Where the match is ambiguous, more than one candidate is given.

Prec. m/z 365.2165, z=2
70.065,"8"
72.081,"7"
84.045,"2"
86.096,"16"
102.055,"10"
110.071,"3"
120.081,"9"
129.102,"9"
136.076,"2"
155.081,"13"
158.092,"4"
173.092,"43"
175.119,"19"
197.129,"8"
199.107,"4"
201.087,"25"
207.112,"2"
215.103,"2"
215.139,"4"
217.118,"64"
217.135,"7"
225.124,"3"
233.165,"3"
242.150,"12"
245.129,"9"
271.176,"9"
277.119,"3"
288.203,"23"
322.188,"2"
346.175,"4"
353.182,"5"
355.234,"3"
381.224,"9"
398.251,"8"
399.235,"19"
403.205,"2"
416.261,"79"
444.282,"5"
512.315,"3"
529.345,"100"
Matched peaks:
mz,ion
175.12,y1
288.20,y2
416.26,y4
529.35,y5
201.09,b2
158.09,y1-NH3
271.18,y2-NH3
398.25,y4-H2O
399.24,y4-NH3
512.32,y5-NH3
353.18,b4-H2O
102.06,a1
173.09,a2
242.15,internal AIG
355.23,internal IGAL
84.05,imm. E-H2O
86.10,imm. L/I
Sequence: EAIGALR (confidence 95%)
PTMs: none; Calculated mass: 728.4181 Da; Precursor error: +0.5 ppm; Observed mass: 728.418 Da; Stretches of unproven order: E1-A2, G4-A5

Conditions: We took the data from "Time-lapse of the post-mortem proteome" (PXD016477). The origin of the sample is Mus musculus. This study follows the proteome of the mouse mandible (dentary) through post-mortem time to see which cellular pathways persist or change after death. Dentaries from adult male mice kept at 21 °C after death were collected at 1, 3, 6, 24, 96, 168 and 720 h post-mortem, with three or four dentaries per time point, and compared by label-free spectral counting. Conditions of this sample: strain: CBB6F1; material: mandible (dentary); genotype: wild type; treatment: post-mortem at 21 °C; time: 24 h post-mortem. The proteins were cleaved with trypsin. Spectrometer: Q Exactive.